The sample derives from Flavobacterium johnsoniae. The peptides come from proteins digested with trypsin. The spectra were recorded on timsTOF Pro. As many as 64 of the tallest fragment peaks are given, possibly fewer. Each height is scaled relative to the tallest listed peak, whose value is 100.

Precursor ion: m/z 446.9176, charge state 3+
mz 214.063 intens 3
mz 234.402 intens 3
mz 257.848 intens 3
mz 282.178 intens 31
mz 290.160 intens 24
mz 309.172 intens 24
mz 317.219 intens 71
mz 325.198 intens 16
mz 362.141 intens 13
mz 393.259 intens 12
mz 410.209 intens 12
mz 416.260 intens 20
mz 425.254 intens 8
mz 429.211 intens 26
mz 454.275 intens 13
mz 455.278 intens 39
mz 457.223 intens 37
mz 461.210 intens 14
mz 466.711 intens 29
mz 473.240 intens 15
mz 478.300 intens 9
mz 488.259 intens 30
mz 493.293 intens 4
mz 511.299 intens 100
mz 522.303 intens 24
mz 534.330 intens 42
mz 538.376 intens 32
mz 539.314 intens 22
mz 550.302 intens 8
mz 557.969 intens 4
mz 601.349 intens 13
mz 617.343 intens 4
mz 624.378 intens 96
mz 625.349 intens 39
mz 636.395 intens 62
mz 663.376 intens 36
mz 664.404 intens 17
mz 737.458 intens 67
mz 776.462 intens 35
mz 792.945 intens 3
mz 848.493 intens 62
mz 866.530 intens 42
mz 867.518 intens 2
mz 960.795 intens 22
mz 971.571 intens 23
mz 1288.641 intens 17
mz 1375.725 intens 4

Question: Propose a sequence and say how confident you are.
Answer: MDILELLGHIGK
Probability: 99%

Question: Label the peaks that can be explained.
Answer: 317.219 = y3 +IGK | 454.275 = y4 +H | 511.299 = y5 +G | 624.378 = y6 +L | 737.458 = y7 +L | 473.240 = b4 | 848.493 = y8-H2O

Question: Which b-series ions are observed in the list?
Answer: b4.

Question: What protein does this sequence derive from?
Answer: Peptidyl-prolyl cis-trans isomerase (BKM63_22940, A0A1J7BM28), residues 1 to 12.